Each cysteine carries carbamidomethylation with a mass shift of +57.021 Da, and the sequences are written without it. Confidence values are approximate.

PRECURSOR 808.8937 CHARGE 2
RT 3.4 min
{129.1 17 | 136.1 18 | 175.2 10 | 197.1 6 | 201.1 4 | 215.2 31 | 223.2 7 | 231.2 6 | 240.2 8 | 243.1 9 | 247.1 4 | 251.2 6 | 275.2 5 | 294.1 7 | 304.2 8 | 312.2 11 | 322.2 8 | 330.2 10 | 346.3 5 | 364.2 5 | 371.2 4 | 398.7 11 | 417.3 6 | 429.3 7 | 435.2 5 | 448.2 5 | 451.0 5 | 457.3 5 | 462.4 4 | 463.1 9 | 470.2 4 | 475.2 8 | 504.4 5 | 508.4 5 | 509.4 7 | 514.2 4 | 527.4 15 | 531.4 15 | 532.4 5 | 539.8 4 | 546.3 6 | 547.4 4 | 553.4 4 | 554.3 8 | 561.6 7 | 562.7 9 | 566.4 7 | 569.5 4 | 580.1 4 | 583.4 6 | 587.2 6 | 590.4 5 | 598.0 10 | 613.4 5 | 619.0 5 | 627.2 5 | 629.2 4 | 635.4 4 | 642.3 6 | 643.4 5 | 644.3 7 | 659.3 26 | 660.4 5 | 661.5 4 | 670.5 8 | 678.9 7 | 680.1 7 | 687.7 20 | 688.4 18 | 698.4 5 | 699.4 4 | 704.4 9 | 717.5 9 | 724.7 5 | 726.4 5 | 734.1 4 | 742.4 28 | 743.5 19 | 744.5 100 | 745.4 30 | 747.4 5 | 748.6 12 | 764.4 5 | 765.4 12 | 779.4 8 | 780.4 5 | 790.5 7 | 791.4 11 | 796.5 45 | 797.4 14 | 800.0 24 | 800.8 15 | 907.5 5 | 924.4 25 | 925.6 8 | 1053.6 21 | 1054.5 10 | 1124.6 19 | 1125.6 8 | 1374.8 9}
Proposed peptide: EISYAEKHQNQNR 99%
Elemental formula: C67H105N23O24
Calculated monoisotopic mass: 1615.7703 Da
Intensity explained: 46%
Cleavages seen: 10 of 12
Protein match: Protein YqjC (yqjC, P42616)
Location: 34-46
Peak assignments:
  136.1 Imm-Y
  175.2 y1
  215.2 a2
  243.1 b2
  312.2 b3-H2O
  330.2 b3
  398.7 y6^2
  417.3 y3
  475.2 b4-H2O
  514.2 y4-NH3
  527.4 y8^2
  531.4 y4
  532.4 y4 iso1
  546.3 b5-H2O
  642.3 y5-NH3
  644.3 y10^2
  659.3 y5
  660.4 y5 iso1
  744.5 y12^2
  779.4 y6-NH3
  780.4 y6-NH3 iso1
  796.5 y6
  797.4 y6 iso1
  800.0 parent-H2O^2
  907.5 y7-NH3
  1053.6 y8
  1054.5 y8 iso1
  1124.6 y9
  1125.6 y9 iso1
  1374.8 y11

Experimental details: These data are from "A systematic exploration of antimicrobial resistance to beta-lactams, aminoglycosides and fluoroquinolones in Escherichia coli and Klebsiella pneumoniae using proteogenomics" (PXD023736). Derived from Escherichia coli. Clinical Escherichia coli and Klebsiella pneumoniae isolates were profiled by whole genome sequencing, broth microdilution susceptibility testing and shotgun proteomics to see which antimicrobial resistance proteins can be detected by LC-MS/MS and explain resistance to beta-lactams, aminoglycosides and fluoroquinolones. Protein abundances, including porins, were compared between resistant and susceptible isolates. The peptides come from proteins digested with trypsin. Spectra from Orbitrap Fusion Lumos, fragmentation method HCD. Fragment masses are of low resolution, good to about 0.5 m/z.